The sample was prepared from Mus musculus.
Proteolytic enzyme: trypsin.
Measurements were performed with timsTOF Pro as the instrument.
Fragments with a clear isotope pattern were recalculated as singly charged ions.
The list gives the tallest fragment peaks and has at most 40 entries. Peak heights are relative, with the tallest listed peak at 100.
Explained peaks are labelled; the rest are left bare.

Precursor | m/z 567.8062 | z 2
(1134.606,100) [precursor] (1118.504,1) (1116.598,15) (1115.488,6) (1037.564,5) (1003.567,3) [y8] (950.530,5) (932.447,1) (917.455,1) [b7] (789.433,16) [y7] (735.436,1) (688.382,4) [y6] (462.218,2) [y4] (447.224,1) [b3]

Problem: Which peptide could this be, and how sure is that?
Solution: MK[hydroxyisobutyryl]TIIEDAK [90%]

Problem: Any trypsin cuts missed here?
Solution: None were missed.

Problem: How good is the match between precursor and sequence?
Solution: That is an error of -2.1 ppm, since the calculated m/z is 567.8074.

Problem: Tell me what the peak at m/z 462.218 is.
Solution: The peak at m/z 462.218 belongs to y4, i.e. the last 4 residues (EDAK), charge 1+.